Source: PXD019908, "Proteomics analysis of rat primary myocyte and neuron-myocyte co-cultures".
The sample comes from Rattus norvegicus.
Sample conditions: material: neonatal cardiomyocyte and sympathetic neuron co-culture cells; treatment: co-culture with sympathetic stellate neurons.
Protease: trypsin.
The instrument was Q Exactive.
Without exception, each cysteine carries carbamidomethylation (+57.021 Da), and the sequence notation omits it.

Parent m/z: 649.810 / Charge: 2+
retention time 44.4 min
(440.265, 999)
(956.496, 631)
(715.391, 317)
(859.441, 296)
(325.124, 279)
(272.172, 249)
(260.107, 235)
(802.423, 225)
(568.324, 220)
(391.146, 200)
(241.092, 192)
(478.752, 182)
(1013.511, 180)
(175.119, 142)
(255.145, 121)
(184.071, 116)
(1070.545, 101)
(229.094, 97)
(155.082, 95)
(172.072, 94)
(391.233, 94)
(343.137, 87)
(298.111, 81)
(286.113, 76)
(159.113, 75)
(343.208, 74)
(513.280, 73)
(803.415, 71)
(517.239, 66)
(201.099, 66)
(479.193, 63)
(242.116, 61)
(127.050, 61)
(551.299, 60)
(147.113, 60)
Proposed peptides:
  GGGGGGPGSFQPAPR | 90%
Modified residues: none
Formula: C55H83N19O18
Matched intensity: 79%
Backbone bonds with an ion: 12 of 14
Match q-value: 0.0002
Measured neutral mass: 1297.605 Da
Order not shown by the fragments: none
Peaks accounted for:
- internal GP, 155.08
- b3, 172.07
- y1, 175.12
- a4, 201.10
- b4, 229.09
- internal PGS, 242.12
- y2-NH3, 255.15
- y2, 272.17
- b5, 286.11
- b6-H2O, 325.12
- b6, 343.14
- y3, 343.21
- y4, 440.27
- y9++, 478.75
- b8-H2O, 479.19
- internal PGSFQ, 517.24
- y5-NH3, 551.30
- y5, 568.32
- y6, 715.39
- y7, 802.42
- y8, 859.44
- y9, 956.50
- y10, 1013.51
- y11, 1070.55